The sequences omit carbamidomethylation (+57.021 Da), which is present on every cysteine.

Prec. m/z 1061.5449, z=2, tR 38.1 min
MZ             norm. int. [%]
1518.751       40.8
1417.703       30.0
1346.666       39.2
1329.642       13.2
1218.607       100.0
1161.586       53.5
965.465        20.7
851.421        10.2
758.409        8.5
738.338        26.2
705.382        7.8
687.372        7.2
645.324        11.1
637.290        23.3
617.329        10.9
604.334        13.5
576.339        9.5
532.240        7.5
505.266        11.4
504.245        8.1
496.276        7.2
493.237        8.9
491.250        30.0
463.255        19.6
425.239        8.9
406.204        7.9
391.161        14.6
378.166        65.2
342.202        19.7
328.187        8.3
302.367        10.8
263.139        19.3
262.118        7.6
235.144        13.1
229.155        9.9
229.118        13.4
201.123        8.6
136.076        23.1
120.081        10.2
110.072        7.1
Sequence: YVDLLTAQGPVNLTGSSSSGR (prob. 99%)
Formula: C90H148N26O33
Theoretical neutral mass: 2121.0702 Da
Error: +2.4 ppm
Share of listed intensity explained: 84%
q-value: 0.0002
Neutral mass: 2121.075 Da
Residues whose order the peaks leave open: Y1-V2, P10-V11, G15-S16, S18-R21
Fragment ions: y4 at 406.204, y5 at 493.237, y7 at 637.290, y8 at 738.338, y9 at 851.421, y10 at 965.465, y12 at 1161.586, y13 at 1218.607, y14 at 1346.666, y15 at 1417.703, y16 at 1518.751, b2 at 263.139, b3 at 378.166, b4 at 491.250, b5 at 604.334, b6 at 705.382, y14-NH3 at 1329.642, b6-H2O at 687.372, b7-H2O at 758.409, a2 at 235.144, a4 at 463.255, a5 at 576.339, internal DL-CO at 201.123, internal DL at 229.118, internal VDL at 328.187, internal DLL at 342.202, Imm-Y at 136.076

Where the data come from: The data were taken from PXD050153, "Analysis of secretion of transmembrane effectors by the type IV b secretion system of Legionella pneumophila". The sample analysed here came from Legionella pneumophila. Cleavage enzyme: trypsin. The spectra come from Q Exactive, and fragmentation was by HCD.